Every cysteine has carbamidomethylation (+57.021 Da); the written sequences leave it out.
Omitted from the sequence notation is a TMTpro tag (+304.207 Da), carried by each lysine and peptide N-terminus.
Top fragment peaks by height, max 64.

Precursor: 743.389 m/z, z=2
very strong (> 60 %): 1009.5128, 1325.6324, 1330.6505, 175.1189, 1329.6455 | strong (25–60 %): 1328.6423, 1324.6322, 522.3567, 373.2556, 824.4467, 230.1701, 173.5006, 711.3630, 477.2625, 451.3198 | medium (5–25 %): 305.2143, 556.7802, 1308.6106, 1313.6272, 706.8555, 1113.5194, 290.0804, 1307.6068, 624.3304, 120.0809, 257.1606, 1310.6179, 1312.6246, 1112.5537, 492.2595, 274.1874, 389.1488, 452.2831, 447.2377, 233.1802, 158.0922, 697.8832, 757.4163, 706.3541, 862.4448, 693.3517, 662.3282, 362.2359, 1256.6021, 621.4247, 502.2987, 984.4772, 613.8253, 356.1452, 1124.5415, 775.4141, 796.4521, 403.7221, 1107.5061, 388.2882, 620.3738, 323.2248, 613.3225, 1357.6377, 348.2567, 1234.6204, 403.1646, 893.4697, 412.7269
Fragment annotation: 175.1189 -> y1; 274.1874 -> y2; 373.2556 -> y3; 502.2987 -> y4; 662.3282 -> y5; 775.4141 -> y6; 862.4448 -> y7; 1009.5128 -> y8; 1124.5415 -> y9; 362.2359 -> b1; 477.2625 -> b2; 624.3304 -> b3; 711.3630 -> b4; 824.4467 -> b5; 984.4772 -> b6; 1113.5194 -> b7; 158.0922 -> y1-NH3; 257.1606 -> y2-NH3; 1107.5061 -> y9-NH3; 693.3517 -> b4-H2O; 796.4521 -> a5; 389.1488 -> internal CEV; 403.1646 -> internal LCE; 120.0809 -> immonium F; 305.2143 -> cleaved tag
Rank 1: GDFSLCEVVR
Confidence in the match: almost certain
Modifications: only the fixed ones | Monoisotopic mass: 1484.7618 Da | Share of listed intensity explained: 39% | Species: Rattus norvegicus | Observed mass: 1484.763 Da | Residues whose order the peaks leave open: none

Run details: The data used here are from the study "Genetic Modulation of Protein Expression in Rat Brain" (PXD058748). Material from Rattus norvegicus was analysed. Experimental condition: material: whole brain. Protein cleavage by trypsin. MS2 spectra: HCD, acquired on Orbitrap Fusion.